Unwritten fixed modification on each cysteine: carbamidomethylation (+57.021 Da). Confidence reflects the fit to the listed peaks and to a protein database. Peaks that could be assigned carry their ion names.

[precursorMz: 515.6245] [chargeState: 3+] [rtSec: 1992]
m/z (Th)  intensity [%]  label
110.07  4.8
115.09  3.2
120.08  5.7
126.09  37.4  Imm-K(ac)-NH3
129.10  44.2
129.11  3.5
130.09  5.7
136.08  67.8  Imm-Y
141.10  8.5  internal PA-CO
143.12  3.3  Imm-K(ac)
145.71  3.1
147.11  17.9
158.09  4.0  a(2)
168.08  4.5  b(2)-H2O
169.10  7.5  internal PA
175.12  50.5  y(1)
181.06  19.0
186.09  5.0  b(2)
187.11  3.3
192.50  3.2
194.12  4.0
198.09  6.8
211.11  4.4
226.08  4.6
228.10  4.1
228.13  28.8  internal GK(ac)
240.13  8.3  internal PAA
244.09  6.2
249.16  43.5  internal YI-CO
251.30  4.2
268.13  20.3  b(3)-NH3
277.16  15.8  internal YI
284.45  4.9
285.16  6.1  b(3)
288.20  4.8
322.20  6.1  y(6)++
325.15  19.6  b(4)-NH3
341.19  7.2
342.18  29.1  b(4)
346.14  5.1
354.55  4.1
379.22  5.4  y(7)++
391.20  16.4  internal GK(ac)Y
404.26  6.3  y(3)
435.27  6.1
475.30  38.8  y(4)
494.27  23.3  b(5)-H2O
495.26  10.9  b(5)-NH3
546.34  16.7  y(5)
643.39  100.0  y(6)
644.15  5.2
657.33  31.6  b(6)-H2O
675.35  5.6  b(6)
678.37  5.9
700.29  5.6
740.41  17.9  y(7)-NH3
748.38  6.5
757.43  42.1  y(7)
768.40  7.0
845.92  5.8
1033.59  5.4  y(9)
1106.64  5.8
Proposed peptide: QGVGK(ac)YINPAATKR
Confidence: 75%
Competing matches: (ac)-QGVGKYINPAATKR 25%
The peaks do not settle the modification site.
Protein: RING-type E3 ubiquitin-protein ligase PPIL2 (PPIL2, Q13356)
Organism: Homo sapiens

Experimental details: The sample derives from Homo sapiens. Digestion enzyme: trypsin. Fragmentation used: HCD.